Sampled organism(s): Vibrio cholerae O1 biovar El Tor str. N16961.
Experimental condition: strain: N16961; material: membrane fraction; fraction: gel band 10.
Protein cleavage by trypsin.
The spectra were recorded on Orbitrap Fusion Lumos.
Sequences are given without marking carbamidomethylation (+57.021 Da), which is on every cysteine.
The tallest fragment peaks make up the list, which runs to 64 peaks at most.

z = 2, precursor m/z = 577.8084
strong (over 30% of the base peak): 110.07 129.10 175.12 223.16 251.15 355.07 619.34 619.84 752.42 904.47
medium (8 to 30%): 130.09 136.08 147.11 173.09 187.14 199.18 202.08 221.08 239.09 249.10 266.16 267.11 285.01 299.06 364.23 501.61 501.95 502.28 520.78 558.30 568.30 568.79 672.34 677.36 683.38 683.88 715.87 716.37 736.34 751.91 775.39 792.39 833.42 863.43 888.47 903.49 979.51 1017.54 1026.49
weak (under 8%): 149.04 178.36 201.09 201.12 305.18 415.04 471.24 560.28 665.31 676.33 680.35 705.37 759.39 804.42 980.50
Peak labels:
110.07: H immonium
175.12: y1
223.16: a2
251.15: b2
266.16: b5-H2O++
705.37: y6
833.42: y7
904.47: y8
980.50: b9
1017.54: y9
Proposed peptides:
1. HIAQVGTLCR (confident)
Chemical formula: C48H83N17O14S; Monoisotopic mass: 1153.6026 Da; Share of listed intensity explained: 24%; Cleavages seen: 5 of 9; Protein: diguanylate cyclase (VC_2224, Q9KPY8); Residues the ladder does not order: V5-C9